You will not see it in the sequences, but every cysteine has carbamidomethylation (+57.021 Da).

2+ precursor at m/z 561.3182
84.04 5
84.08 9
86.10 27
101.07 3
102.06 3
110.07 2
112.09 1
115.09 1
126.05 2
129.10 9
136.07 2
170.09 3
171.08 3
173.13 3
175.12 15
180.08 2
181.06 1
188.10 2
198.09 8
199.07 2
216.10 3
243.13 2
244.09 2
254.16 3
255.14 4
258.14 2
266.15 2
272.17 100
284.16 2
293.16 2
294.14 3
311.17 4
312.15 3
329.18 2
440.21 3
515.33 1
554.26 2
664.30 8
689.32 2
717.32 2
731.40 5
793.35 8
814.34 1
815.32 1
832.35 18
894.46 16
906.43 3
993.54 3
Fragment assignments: {"84.04": "immonium E-H2O", "84.08": "immonium K-NH3", "86.10": "immonium L/I", "102.06": "immonium E", "112.09": "immonium R-NH3", "136.07": "immonium Y", "175.12": "y1", "515.33": "y4", "731.40": "y6", "894.46": "y7", "993.54": "y8"}
Best hit: KVYSEIINR, 99%
Modified residues: none
Chemical formula: C50H84N14O15
Theoretical neutral mass: 1120.6241 Da
Precursor mass error: -2.0 ppm
Bonds covered: 5 of 8
Source protein: long-chain-fatty-acid--CoA ligase (A0A3Q0KV18)
Organism: Schistosoma mansoni
Precursor neutral mass: 1120.622 Da
Further peaks fit a co-eluting peptide: QSIENYDPR, 2+, precursor 561.26. Ions: b2 216.10, y2 272.17, b3 329.18, y5 664.30, y6 793.35, y7 906.43

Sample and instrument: Sample organism: Schistosoma mansoni. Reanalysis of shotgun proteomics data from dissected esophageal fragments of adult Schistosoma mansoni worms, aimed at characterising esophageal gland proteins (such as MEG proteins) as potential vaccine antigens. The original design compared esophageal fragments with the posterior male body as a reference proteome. Conditions of this sample: material: esophageal fragment of adult worm; time: adult, 45 days after mouse infection. Cleaved with trypsin. For these measurements the instrument was Q Exactive HF.